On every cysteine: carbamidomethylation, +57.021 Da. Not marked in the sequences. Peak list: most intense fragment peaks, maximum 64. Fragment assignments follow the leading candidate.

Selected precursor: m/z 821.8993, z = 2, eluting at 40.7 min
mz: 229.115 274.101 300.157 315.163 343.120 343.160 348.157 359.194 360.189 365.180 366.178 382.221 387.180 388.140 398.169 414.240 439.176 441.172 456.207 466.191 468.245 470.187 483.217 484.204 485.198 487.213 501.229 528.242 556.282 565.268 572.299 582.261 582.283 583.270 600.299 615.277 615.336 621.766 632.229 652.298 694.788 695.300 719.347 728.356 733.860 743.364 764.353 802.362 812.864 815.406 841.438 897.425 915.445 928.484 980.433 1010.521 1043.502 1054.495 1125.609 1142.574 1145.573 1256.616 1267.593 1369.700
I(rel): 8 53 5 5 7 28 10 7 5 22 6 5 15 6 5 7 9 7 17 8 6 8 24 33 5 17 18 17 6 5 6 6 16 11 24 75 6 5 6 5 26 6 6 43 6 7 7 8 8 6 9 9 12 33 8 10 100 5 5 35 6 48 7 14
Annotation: 365.180 is y2, 528.242 is y3, 615.277 is y4, 728.356 is y5, 841.438 is y6, 928.484 is y7, 1043.502 is y8, 1142.574 is y9, 1256.616 is y10, 1369.700 is y11, 274.101 is b3, 387.180 is b4, 501.229 is b5, 600.299 is b6, 802.362 is b8, 915.445 is b9, 348.157 is y2-NH3, 733.860 is y12-H2O++, 483.217 is b5-H2O, 484.204 is b5-NH3, 582.283 is b6-H2O, 583.270 is b6-NH3, 897.425 is b9-H2O, 1010.521 is b10-H2O, 359.194 is a4, 300.157 is internal ADL, 343.160 is internal DLN
ID: SADLNVDSIISYW[+31.9898]K
Assignment confidence: fairly confident, 90%
Not ruled out: none
Modified residues: dioxidation on W13 | Elemental formula: C73H111N17O26 | Theoretical neutral mass: 1641.7886 Da | Backbone bonds with an ion: 10 of 13 | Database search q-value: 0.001 | Precursor neutral mass: 1641.784 Da | Residues whose order the peaks leave open: S1-D3, W13-K14

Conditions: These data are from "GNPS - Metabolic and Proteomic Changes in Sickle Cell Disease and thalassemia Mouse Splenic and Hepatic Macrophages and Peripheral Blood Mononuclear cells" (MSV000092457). Species of origin: Mus musculus. Enzyme used for proteolysis: trypsin. For these measurements the instrument was timsTOF Pro 2.